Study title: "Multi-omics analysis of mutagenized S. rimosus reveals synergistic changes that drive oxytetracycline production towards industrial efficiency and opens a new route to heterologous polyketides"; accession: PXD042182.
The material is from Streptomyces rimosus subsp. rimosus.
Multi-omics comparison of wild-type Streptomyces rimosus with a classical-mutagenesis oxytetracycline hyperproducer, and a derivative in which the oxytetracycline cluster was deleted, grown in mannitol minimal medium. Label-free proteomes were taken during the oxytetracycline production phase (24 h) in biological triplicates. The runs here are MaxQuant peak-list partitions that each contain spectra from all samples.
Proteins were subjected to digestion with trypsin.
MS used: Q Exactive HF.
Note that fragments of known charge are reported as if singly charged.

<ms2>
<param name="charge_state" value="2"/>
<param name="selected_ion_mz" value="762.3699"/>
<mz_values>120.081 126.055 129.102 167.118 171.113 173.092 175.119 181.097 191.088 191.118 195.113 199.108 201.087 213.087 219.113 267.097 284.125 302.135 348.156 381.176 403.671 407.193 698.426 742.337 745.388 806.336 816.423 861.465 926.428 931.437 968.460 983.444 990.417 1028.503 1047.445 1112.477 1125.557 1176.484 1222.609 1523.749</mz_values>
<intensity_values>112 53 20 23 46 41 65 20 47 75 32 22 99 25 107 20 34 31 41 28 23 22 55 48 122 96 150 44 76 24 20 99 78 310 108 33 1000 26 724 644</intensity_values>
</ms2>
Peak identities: [(1125.56, "y_11"), (1222.61, "y_12"), (1028.50, "y_10"), (816.42, "y_8"), (745.39, "y_7"), (201.09, "b_2"), (175.12, "y_1"), (171.11, "int TP-CO"), (173.09, "a_2"), (284.13, "b_3-H2O"), (195.11, "int PP"), (302.14, "b_3"), (381.18, "b_4-H2O"), (213.09, "int PD"), (167.12, "int PP-CO"), (407.19, "int PPPD"), (199.11, "int TP"), (181.10, "int TP-H2O")]
Sequence: AETPPPDAPGTESVR, probability 0.99
Modifications: none
Formula: C64H102N18O25
Theoretical neutral mass: 1522.7264 Da
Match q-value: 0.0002
Protein: Integral membrane protein (SRIMR7_13635, A0ABY3YYR5)